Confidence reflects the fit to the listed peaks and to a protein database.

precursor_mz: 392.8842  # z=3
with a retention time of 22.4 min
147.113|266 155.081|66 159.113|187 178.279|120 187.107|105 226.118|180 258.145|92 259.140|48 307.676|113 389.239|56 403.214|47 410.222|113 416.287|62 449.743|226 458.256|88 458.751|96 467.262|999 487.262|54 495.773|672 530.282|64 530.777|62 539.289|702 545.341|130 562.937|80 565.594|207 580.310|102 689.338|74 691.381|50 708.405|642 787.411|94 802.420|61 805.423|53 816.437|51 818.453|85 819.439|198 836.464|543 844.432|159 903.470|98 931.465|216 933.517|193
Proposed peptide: VSGPQYRLEK
Match confidence: 99%
PTMs: none
Elemental formula: C52H85N15O16
Monoisotopic mass: 1175.6299 Da
Precursor mass error: +0.8 ppm
Backbone bonds with an ion: 8 of 9
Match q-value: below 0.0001
From protein: Target of rapamycin complex 2 subunit MAPKAP1 (MAPKAP1, Q9BPZ7)
Taxon: Homo sapiens
Measured neutral mass: 1175.631 Da
Ion assignments: {"147.113": "y1", "155.081": "int(GP)", "159.113": "a2", "187.107": "b2", "226.118": "b3-H2O", "258.145": "y2-H2O", "389.239": "y3", "410.222": "y6-NH3(2+)", "458.256": "y7-H2O(2+)", "458.751": "y7-NH3(2+)", "467.262": "y7(2+)", "487.262": "y8-NH3(2+)", "495.773": "y8(2+)", "530.282": "y9-H2O(2+)", "530.777": "y9-NH3(2+)", "539.289": "y9(2+)", "545.341": "y4", "691.381": "y5-NH3", "708.405": "y5", "787.411": "int(PQYRLE)", "818.453": "y6-H2O", "819.439": "y6-NH3", "836.464": "y6", "933.517": "y7"}

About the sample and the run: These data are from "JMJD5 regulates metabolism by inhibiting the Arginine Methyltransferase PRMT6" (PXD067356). Organisms in this study: Homo sapiens and Mus musculus. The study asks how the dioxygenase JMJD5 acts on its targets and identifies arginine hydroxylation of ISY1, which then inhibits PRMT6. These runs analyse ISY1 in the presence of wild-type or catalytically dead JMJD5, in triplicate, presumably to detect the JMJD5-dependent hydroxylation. Digestion of the proteins employed trypsin. Fragmentation by HCD; spectra measured on Orbitrap Fusion Lumos.